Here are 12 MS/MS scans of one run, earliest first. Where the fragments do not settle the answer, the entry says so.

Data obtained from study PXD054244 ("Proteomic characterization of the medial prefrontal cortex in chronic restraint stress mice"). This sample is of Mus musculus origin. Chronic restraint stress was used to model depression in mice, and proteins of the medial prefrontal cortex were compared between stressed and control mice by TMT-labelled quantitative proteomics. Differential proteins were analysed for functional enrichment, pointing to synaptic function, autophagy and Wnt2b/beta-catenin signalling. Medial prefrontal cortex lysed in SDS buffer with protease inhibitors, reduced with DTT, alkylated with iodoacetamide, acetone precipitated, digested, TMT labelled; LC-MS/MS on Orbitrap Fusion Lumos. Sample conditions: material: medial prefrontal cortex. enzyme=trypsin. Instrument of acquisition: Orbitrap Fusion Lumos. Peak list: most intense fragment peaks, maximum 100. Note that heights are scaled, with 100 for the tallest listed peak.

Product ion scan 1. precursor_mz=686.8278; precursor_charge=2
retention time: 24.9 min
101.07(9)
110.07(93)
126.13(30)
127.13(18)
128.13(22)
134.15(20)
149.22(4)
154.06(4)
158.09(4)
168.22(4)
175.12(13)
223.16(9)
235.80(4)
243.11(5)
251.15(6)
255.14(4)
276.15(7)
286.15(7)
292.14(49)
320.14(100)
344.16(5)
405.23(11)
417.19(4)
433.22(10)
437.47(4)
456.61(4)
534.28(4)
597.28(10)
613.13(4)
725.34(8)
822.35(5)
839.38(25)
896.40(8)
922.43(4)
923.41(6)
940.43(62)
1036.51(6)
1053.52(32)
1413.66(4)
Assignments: {"y1": 175.12, "y4": 597.28, "y5": 725.34, "y6": 839.38, "y7": 940.43, "y8": 1053.52, "b3": 320.14, "b4": 433.22, "y1-NH3": 158.09, "y2-NH3": 286.15, "y3-NH3": 417.19, "y6-NH3": 822.35, "y7-H2O": 922.43, "y7-NH3": 923.41, "a3": 292.14, "a4": 405.23, "internal-HL-CO": 223.16, "internal-NQ": 243.11, "internal-HL": 251.15, "internal-TNQ": 344.16, "Q immonium": 101.07, "H immonium": 110.07}
Call: Q[-17.0265]AHLTNQYMQR
Estimated confidence: 70%
Next best: another sequence or form 30%

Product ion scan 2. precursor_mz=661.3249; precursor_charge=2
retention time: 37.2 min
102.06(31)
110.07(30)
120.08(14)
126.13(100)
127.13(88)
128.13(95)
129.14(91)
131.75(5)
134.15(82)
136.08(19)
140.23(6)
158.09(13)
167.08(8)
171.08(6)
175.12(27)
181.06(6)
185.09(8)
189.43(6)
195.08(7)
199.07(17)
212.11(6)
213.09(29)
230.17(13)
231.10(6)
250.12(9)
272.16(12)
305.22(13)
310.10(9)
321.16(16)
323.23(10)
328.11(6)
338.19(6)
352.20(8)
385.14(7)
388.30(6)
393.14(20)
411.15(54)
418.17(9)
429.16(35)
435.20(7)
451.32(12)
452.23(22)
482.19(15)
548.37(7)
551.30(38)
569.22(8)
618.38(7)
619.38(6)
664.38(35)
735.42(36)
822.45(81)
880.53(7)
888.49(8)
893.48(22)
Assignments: {"y1": 175.12, "y2": 338.19, "y3": 452.23, "y4": 551.30, "y5": 664.38, "y6": 735.42, "y7": 822.45, "y8": 893.48, "b2": 199.07, "b3": 328.11, "b4": 429.16, "y1-NH3": 158.09, "y2-NH3": 321.16, "y3-NH3": 435.20, "b2-H2O": 181.06, "b3-H2O": 310.10, "b4-H2O": 411.15, "b5-H2O": 482.19, "b6-H2O": 569.22, "a2": 171.08, "internal-SAL": 272.16, "E immonium": 102.06, "Y immonium": 136.08}
Call: Q[-17.0265]SETASALVNYR
Estimated confidence: 75%
Next best: another sequence or form 25%

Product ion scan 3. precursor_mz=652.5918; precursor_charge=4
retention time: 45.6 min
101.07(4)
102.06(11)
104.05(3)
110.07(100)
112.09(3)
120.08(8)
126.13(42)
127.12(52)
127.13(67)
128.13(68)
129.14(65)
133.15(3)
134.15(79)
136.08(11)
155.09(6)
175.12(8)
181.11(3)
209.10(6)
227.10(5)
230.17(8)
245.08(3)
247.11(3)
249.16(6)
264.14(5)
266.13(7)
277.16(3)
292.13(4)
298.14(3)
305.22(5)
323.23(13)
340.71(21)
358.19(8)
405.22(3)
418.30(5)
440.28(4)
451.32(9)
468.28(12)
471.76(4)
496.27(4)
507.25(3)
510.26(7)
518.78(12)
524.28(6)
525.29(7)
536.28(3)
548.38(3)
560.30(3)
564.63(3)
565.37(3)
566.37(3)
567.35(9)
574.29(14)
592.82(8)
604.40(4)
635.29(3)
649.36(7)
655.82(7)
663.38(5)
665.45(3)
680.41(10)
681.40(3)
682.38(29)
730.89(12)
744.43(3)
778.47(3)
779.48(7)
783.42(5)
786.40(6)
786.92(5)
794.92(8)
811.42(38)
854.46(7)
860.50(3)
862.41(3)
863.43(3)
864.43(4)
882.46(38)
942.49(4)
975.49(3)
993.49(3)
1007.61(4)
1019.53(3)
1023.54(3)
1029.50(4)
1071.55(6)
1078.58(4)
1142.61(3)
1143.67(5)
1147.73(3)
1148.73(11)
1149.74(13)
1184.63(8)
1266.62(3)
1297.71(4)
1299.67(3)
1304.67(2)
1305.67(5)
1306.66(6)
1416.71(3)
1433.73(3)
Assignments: none
Call: none found

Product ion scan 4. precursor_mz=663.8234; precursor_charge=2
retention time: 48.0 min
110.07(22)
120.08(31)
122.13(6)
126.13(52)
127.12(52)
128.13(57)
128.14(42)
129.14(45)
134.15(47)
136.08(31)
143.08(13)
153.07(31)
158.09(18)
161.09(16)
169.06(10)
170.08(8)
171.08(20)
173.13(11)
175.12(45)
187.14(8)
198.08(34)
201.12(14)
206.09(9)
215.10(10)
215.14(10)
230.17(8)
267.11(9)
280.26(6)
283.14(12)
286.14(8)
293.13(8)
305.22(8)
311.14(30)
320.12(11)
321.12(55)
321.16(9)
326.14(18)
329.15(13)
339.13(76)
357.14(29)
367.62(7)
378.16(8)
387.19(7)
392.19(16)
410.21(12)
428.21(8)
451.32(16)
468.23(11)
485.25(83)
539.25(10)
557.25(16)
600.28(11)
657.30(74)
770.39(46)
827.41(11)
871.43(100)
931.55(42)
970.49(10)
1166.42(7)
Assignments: {"y1": 175.12, "y3": 485.25, "y4": 600.28, "y5": 657.30, "y6": 770.39, "y7": 871.43, "b2": 169.06, "b4": 357.14, "b6": 557.25, "y1-NH3": 158.09, "y2-NH3": 321.16, "y3-NH3": 468.23, "b4-H2O": 339.13, "b6-H2O": 539.25, "a4": 329.15, "internal-TV-CO": 173.13, "internal-TL-CO": 187.14, "internal-TV": 201.12, "internal-TL": 215.14, "internal-LGD": 286.14, "internal-GDF": 320.12, "F immonium": 120.08, "Y immonium": 136.08}
Call: Q[-17.0265]GSTVTLGDFYR
Estimated confidence: 70%
Next best: another sequence or form 30%

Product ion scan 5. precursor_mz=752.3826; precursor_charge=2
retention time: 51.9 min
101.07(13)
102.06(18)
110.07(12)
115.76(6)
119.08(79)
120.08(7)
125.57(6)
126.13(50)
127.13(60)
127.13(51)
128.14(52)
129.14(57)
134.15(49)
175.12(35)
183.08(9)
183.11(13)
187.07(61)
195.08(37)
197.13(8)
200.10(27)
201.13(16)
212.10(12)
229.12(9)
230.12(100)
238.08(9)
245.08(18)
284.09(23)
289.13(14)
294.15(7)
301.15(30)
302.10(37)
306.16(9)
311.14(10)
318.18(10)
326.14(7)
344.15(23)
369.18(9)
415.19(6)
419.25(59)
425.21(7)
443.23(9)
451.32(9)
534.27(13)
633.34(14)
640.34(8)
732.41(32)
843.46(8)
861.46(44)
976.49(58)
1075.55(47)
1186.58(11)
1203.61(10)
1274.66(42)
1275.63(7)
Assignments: {"y1": 175.12, "y2": 306.16, "y3": 419.25, "y4": 534.27, "y5": 633.34, "y6": 732.41, "y7": 861.46, "y8": 976.49, "y9": 1075.55, "y10": 1203.61, "y11": 1274.66, "b2": 230.12, "b3": 301.15, "y2-NH3": 289.13, "y7-H2O": 843.46, "y10-NH3": 1186.58, "b2-H2O": 212.10, "internal-VDE-H2O": 326.14, "internal-VDE": 344.15, "Q immonium": 101.07, "E immonium": 102.06}
Call: TQAQVDEVVDIMR
Estimated confidence: 99%

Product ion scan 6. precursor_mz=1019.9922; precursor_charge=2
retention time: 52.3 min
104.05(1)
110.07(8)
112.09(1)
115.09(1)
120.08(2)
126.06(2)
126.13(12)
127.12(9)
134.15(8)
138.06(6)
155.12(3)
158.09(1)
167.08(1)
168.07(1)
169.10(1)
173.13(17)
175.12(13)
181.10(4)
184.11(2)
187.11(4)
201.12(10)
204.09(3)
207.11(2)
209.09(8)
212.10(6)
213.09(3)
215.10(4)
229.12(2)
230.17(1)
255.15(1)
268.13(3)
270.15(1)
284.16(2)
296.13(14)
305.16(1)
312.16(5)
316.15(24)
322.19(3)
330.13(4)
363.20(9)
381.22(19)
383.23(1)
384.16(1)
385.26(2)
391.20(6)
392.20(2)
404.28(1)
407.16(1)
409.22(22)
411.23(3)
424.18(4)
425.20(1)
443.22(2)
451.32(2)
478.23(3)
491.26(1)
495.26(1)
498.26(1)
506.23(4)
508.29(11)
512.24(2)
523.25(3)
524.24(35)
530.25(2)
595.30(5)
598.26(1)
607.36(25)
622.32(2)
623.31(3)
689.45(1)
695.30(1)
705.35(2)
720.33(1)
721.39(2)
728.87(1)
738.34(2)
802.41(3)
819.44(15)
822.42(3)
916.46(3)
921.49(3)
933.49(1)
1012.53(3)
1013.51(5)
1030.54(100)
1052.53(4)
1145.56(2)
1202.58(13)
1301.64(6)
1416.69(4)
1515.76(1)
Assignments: {"y1": 175.12, "y2": 322.19, "y3": 409.22, "y4": 508.29, "y5": 607.36, "y7": 819.44, "y8": 933.49, "y9": 1030.54, "y10": 1145.56, "y11": 1202.58, "y12": 1301.64, "y13": 1416.69, "y14": 1515.76, "b2": 209.09, "b3": 296.13, "b5": 524.24, "b6": 623.31, "b7": 738.34, "y1-NH3": 158.09, "y2-NH3": 305.16, "y3-NH3": 392.20, "y4-NH3": 491.26, "y6-NH3": 705.35, "y7-NH3": 802.41, "y8-NH3": 916.46, "y9-H2O": 1012.53, "y9-NH3": 1013.51, "b4-H2O": 391.20, "b5-H2O": 506.23, "b7-H2O": 720.33, "a2": 181.10, "a3": 268.13, "internal-VS-H2O": 169.10, "internal-SL-CO": 173.13, "internal-PN-CO": 184.11, "internal-VS": 187.11, "internal-SL": 201.12, "internal-PN": 212.10, "internal-DP": 213.09, "internal-DV": 215.10, "internal-LD": 229.12, "internal-PDV": 312.16, "internal-SLD": 316.15, "internal-DVD": 330.13, "internal-PDVV": 411.23, "internal-DPNP": 424.18, "internal-LDVD": 443.22, "internal-PDVVS": 498.26, "internal-PNPDV": 523.25, "internal-PNPDVV": 622.32, "R-NH3 immonium": 112.09, "F immonium": 120.08}
Call: Q[-17.0265]PSLDVDVGDPNPDVVSFR
Estimated confidence: 70%
Next best: another sequence or form 30%

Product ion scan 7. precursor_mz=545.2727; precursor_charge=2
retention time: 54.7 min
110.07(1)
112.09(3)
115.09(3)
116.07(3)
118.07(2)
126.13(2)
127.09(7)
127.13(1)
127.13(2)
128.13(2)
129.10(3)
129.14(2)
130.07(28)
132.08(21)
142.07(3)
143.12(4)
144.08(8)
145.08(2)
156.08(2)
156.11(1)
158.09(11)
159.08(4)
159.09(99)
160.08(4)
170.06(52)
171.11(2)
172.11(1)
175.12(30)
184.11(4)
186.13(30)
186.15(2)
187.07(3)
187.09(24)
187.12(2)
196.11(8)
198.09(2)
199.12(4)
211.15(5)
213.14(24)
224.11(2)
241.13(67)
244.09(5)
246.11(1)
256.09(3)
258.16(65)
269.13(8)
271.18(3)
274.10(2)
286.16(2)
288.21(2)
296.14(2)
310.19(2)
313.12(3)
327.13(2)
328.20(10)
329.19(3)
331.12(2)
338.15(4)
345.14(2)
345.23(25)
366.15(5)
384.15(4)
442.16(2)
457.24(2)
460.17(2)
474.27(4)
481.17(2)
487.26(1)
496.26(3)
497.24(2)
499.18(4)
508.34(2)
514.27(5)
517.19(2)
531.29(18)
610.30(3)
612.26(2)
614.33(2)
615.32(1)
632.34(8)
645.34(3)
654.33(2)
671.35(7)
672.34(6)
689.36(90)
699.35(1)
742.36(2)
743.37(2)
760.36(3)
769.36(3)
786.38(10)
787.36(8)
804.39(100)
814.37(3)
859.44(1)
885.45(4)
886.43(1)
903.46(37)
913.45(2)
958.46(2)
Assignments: {"y1": 175.12, "y2": 288.21, "y3": 345.23, "y4": 474.27, "y5": 531.29, "y6": 632.34, "y7": 689.36, "y8": 804.39, "y9": 903.46, "b2": 286.16, "y1-NH3": 158.09, "y2-NH3": 271.18, "y3-NH3": 328.20, "y4-NH3": 457.24, "y5-NH3": 514.27, "y6-H2O": 614.33, "y6-NH3": 615.32, "y7-H2O": 671.35, "y7-NH3": 672.34, "y8-H2O": 786.38, "y8-NH3": 787.36, "y9-H2O": 885.45, "y9-NH3": 886.43, "a2": 258.16, "internal-GL-CO": 143.12, "internal-GT": 159.08, "internal-GL": 171.11, "internal-GE": 187.07, "internal-GEG": 244.09, "internal-DGT-H2O": 256.09, "internal-DGT": 274.10, "internal-DGTG": 331.12, "internal-GTGE": 345.14, "R-NH3 immonium": 112.09, "W immonium": 159.09}
Call: WVDGTGEGLR
Estimated confidence: 99%

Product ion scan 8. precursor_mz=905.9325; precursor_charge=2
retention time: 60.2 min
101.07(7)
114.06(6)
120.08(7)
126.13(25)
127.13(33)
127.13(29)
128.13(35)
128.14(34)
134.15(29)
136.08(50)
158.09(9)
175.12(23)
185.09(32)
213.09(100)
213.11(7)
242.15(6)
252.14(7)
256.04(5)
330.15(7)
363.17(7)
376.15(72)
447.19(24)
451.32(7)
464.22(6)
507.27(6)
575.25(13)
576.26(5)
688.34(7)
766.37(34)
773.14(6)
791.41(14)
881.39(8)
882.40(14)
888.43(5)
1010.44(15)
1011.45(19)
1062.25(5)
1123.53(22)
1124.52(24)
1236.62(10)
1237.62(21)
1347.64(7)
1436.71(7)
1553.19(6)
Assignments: {"y1": 175.12, "y4": 507.27, "y6": 766.37, "y7": 881.39, "y8": 1010.44, "y9": 1123.53, "y10": 1236.62, "b2": 213.09, "b3": 376.15, "b4": 447.19, "b5": 575.25, "b6": 688.34, "y1-NH3": 158.09, "y11-NH3": 1347.64, "a2": 185.09, "internal-QL": 242.15, "internal-YAQ": 363.17, "Q immonium": 101.07, "F immonium": 120.08, "Y immonium": 136.08, "y8 M+1": 1011.45}
Call: [+26.0157]-ADYAQLLEDMQNAFR
Estimated confidence: 90%

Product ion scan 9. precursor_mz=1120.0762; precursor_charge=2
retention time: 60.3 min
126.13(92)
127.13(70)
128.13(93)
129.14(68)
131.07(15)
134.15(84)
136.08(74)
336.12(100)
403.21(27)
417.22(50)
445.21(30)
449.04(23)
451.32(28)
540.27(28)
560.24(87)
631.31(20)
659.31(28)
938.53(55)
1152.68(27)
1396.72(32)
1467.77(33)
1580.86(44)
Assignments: {"y3": 403.21, "y4": 540.27, "y8": 938.53, "y10": 1152.68, "y12": 1396.72, "y13": 1467.77, "y14": 1580.86, "b4": 445.21, "b5": 560.24, "b6": 659.31, "a4": 417.22, "a6": 631.31, "internal-GYD": 336.12, "Y immonium": 136.08}
Call: Q[-17.0265]IGYDVLAEDTITALLHNNR
Estimated confidence: 35%
Next best: another sequence or form 65%

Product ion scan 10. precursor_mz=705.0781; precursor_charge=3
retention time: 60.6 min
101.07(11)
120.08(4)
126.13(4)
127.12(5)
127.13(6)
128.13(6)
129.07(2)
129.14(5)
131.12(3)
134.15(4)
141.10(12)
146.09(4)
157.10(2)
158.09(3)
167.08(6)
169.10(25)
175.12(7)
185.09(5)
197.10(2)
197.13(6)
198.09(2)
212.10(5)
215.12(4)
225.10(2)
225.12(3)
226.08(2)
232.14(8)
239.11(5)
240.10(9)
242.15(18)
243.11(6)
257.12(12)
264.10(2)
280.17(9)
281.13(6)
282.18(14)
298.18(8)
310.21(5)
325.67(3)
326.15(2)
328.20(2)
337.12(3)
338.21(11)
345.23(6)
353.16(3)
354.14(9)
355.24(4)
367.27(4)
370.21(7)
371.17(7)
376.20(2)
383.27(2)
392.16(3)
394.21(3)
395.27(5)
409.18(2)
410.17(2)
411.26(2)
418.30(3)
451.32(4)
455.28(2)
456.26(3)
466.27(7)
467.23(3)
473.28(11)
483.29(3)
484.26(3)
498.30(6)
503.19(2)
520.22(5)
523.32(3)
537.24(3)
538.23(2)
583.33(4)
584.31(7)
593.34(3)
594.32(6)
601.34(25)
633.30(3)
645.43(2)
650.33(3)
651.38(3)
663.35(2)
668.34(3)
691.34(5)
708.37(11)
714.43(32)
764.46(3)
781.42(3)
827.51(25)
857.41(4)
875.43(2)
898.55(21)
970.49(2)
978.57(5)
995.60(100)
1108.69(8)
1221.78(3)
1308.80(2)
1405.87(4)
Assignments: {"y1": 175.12, "y2": 232.14, "y3": 345.23, "y4": 473.28, "y5": 601.34, "y6": 714.43, "y7": 827.51, "y8": 898.55, "y9": 995.60, "y9++": 498.30, "y10": 1108.69, "y11": 1221.78, "y12": 1308.80, "y13": 1405.87, "b2": 242.15, "b3": 355.24, "b4": 483.29, "b6": 708.37, "y1-NH3": 158.09, "y2-NH3": 215.12, "y3-NH3": 328.20, "y4-H2O": 455.28, "y4-NH3": 456.26, "y5-NH3": 584.31, "y9-NH3": 978.57, "b2-NH3": 225.12, "b3-NH3": 338.21, "b4-NH3": 466.27, "b5-H2O": 593.34, "b5-NH3": 594.32, "b6-NH3": 691.34, "b8-NH3": 875.43, "a1": 101.07, "internal-PA-CO": 141.10, "internal-PS-CO": 157.10, "internal-PS-H2O": 167.08, "internal-PA": 169.10, "internal-PS": 185.09, "internal-QN[-17.0265]-CO": 198.09, "internal-QN[-17.0265]": 226.08, "internal-QQ": 257.12, "internal-PSL-H2O": 280.17, "internal-LPA": 282.18, "internal-PSL": 298.18, "internal-QQN[-17.0265]": 354.14, "internal-IQQ": 370.21, "internal-LLPA": 395.27, "internal-QN[-17.0265]PS": 410.17, "internal-PSLL": 411.26, "internal-IQQN[-17.0265]": 467.23, "internal-PALLQ": 523.32, "internal-PALLQQ": 651.38}
Call: QIIQQN[-17.0265]PSLLPALLQQIGR
Estimated confidence: 60%
Next best: QIIQQ[-17.0265]NPSLLPALLQQIGR 10%; another sequence or form 30%

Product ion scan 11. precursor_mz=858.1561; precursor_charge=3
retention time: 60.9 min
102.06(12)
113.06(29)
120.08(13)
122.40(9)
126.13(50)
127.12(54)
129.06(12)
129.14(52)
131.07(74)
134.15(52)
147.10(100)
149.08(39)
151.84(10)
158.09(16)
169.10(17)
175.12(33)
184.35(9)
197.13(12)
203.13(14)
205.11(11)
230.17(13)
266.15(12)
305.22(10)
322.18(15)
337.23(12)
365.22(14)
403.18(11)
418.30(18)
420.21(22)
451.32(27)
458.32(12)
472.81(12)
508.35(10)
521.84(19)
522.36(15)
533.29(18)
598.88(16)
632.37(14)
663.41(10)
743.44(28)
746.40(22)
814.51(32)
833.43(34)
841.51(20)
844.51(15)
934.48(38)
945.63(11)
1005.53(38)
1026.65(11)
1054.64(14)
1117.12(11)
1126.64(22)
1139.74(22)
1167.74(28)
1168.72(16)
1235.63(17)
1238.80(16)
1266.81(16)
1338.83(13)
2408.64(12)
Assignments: {"y1": 175.12, "y4": 420.21, "y5": 533.29, "y6": 632.37, "y7": 746.40, "y8": 833.43, "y9": 934.48, "y10": 1005.53, "y12": 1235.63, "b3": 322.18, "b8": 844.51, "b10": 1054.64, "b11": 1167.74, "b12": 1266.81, "y1-NH3": 158.09, "y4-NH3": 403.18, "y22-H2O++": 1117.12, "a2": 197.13, "a10": 1026.65, "a11": 1139.74, "internal-PPAV": 365.22, "E immonium": 102.06}
Call: Q[-17.0265]IPPAVVRPLIVATEATSNVLGGMR
Estimated confidence: 35%
Next best: another sequence or form 65%

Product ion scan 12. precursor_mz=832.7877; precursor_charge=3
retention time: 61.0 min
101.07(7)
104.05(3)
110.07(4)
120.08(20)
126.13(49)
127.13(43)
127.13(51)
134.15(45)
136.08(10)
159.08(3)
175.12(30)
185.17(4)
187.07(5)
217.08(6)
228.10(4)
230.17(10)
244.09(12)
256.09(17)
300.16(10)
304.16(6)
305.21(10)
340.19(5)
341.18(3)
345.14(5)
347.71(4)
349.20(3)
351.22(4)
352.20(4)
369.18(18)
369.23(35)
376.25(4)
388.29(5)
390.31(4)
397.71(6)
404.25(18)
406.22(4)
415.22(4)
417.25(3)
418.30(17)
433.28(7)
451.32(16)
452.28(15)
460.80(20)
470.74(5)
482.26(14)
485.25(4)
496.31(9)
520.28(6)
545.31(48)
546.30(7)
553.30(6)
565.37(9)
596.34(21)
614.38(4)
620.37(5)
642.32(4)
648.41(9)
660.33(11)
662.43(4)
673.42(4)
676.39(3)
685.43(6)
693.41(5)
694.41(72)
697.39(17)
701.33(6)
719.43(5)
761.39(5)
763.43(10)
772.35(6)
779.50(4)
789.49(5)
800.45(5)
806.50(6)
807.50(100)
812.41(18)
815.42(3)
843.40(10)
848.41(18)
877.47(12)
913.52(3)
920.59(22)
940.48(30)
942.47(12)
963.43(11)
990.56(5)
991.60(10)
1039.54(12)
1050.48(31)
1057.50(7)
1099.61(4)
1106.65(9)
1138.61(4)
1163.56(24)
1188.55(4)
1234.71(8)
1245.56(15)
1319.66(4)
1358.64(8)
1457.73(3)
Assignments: none
Call: not identified